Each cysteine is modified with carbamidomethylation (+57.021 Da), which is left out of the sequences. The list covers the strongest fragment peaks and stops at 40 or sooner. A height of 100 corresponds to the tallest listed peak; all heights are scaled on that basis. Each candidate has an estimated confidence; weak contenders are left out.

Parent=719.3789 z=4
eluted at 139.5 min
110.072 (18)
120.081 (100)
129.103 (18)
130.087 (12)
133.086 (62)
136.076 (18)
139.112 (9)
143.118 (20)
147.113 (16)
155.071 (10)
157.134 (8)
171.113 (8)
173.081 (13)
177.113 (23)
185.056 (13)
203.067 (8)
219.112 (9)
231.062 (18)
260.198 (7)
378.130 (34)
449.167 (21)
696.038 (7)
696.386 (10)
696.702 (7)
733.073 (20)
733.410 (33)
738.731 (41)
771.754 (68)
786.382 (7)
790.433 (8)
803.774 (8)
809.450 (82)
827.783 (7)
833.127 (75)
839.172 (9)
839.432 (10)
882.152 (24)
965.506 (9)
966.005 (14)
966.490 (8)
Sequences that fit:
1) DDFALVQRPGPGLSQEAARRYGELTK [fairly high]
Mods: none
Error: +2.8 ppm
Taxon: Homo sapiens
Measured neutral mass: 2873.486 Da
Residues whose order the peaks leave open: P9-T25
Fragment ions:
* 147.113 = y1
* 965.506 = y18^2
* 696.038 = y19^3
* 738.731 = y20^3
* 771.754 = y21^3
* 809.450 = y22^3
* 833.127 = y23^3
* 882.152 = y24^3
* 231.062 = b2
* 378.130 = b3
* 449.167 = b4
* 129.103 = y1-H2O
* 130.087 = y1-NH3
* 203.067 = a2
* 143.118 = int GL-CO
* 171.113 = int GL
* 219.112 = int FA
* 120.081 = imm(F)
* 136.076 = imm(Y)
* 966.005 = y18^2 iso1

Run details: Biological source: Homo sapiens. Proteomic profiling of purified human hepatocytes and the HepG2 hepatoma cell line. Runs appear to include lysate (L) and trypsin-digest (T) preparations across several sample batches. Experimental condition: method: Q Exactive, LC-MS/MS. Proteolysis was carried out with trypsin. Peptide fragmentation: HCD.